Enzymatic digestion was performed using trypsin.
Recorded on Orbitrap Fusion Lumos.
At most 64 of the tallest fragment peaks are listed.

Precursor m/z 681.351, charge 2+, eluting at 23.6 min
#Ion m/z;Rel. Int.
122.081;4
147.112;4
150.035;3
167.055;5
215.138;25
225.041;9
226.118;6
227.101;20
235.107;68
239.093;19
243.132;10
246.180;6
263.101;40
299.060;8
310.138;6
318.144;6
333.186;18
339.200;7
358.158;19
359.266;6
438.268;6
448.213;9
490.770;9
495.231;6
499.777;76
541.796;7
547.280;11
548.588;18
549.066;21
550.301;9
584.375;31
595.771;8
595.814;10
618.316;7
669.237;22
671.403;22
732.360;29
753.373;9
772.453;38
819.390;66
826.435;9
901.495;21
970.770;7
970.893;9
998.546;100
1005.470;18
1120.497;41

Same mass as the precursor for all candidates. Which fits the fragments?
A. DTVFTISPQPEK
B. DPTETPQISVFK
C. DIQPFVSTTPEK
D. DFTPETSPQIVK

D, DFTPETSPQIVK. Per candidate, the matched b and y ions number 1 for A, 1 for B, 1 for C and 11 for D.

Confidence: 99%
Explained peaks: y9+ (998.546), y9++ (499.777), a2+ (235.107), b2+ (263.101), y7+ (772.453), y5+ (584.375), y6+ (671.403), y8+ (901.495), PE internal (227.101), y10++ (550.301), y9-H2O++ (490.770), PQI internal (339.200), y3+ (359.266), PQIV internal (438.268), PQ internal (226.118), y2+ (246.180), y1+ (147.112)
Probably mixed in: LEDWSNAVDSAR (2+), giving b2+ (243.132), y3+ (333.186), b3+ (358.158), y4+ (448.213), y5+ (547.280), y6+ (618.316), y7+ (732.360), y8+ (819.390), y9+ (1005.470), y10+ (1120.497)